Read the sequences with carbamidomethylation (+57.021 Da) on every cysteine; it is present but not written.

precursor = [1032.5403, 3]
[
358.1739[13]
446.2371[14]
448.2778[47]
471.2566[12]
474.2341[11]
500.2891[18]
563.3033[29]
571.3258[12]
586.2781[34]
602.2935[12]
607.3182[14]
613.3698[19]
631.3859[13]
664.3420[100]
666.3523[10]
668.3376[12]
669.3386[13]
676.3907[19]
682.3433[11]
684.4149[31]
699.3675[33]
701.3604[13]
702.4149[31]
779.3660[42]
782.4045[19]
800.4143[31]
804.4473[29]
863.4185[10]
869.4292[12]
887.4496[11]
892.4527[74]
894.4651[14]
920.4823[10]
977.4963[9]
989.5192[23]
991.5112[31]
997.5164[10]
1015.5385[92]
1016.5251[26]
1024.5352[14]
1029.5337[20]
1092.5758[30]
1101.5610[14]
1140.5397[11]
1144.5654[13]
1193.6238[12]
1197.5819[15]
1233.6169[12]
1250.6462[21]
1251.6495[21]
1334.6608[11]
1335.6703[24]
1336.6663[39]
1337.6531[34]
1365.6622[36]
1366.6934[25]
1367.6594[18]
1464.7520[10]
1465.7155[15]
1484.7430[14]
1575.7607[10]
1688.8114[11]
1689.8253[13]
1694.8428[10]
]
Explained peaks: y6 664.34, y8 892.45, y7 779.37, y13 1365.66, b7-H2O 684.41, y9 991.51, b7 702.41, y10 1092.58, y12 M+1 1251.65, y12 1250.65, b6-H2O 613.37, b5-H2O 500.29, y23++ 1197.58, internal AFQV 446.24, b6 631.39, y12-NH3 1233.62, internal PTGAFQ 602.29, y11 1193.62, internal PTGAF 474.23, y22-NH3++ 1140.54, y15-NH3 1575.76, y14 1464.75
Rank 1: TVLGFLAPTGAFQVTQVDGTTVIDPASYAR
How sure: good, 90%
Lower-ranked matches: none found
Formula: C140H219N35O44; Theoretical neutral mass: 3094.5975 Da; Explained intensity: 41%; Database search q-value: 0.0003; Species: Myxococcus xanthus

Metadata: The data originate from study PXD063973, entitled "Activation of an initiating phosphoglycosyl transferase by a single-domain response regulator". Sample organism: Myxococcus xanthus DK 1622. Cleavage enzyme: trypsin. Instrument: Orbitrap Exploris 480; fragmentation: HCD.